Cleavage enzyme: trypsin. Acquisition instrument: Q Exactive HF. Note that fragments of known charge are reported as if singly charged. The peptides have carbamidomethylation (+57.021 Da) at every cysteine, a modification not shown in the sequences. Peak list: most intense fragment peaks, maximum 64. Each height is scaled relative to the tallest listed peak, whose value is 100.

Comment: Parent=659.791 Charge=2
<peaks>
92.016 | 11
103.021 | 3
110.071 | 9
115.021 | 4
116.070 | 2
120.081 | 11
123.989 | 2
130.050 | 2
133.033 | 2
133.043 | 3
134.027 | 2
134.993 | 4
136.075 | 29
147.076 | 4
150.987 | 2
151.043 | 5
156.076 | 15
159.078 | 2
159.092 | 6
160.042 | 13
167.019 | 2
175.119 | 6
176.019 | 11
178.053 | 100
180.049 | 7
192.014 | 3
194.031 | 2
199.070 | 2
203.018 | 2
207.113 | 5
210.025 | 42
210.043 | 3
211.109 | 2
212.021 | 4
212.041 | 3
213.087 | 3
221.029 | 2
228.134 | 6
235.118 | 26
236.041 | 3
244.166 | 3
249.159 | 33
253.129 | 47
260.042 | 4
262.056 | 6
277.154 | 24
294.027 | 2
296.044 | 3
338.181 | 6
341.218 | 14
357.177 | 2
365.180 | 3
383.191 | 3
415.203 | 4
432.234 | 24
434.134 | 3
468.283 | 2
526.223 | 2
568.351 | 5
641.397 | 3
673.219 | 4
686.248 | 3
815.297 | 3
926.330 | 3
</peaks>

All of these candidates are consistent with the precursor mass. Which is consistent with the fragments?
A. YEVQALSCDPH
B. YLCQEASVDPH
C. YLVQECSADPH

C, which is YLVQECSADPH. b and y ions that find a matching peak: 2 for A, 3 for B and 6 for C.

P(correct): 99%
Peak labels:
imm H: 110.071
imm C(cam): 133.043
imm Y: 136.075
y1: 156.076
y2-18: 235.118
a2: 249.159
y2: 253.129
b2: 277.154
internal LVQ: 341.218
internal VQE: 357.177
internal CSAD: 434.134
y5: 526.223
y6: 686.248
y7: 815.297
y8-17: 926.330